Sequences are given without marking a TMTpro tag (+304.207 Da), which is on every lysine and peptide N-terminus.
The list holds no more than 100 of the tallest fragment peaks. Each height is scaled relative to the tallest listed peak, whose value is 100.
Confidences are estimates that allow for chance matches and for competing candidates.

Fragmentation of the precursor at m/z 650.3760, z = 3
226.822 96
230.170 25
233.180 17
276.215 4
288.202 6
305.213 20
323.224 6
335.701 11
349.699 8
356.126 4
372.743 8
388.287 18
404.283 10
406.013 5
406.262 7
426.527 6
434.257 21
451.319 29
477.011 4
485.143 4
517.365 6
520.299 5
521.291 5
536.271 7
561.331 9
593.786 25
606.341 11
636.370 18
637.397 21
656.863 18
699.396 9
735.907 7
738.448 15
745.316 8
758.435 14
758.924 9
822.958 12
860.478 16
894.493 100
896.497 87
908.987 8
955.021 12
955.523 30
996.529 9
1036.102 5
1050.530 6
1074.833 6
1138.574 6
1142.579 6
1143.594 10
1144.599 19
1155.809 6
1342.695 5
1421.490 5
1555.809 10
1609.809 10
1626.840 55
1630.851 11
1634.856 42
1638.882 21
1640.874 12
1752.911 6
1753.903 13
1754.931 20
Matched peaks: {"y1": 451.319, "y2": 637.397, "y3": 738.448, "y5": 996.529, "y7(2+)": 758.435, "b1": 434.257, "b2": 521.291, "b5(2+)": 606.341, "b6(2+)": 656.863, "a1": 406.262, "cleaved tag": 305.213}
Top hit: ESKEETWK
Estimated confidence: 90%
Other candidates: none in contention
Mods: only the fixed ones
Theoretical neutral mass: 1948.1087 Da
Explained intensity: 16%
Bonds covered: 6 of 7
From protein: ABC-type transporter (Bd2207, Q6ML16)

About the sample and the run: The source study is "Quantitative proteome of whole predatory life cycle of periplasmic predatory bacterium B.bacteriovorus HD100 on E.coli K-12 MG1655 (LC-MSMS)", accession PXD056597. Species: Bdellovibrio bacteriovorus HD100. The sample: strain: HD100 and K-12 MG1655; material: cell pellet; genotype: wild type; medium: Ca/HEPES buffer. Proteolysis was carried out with trypsin. Acquired on Orbitrap Fusion Lumos.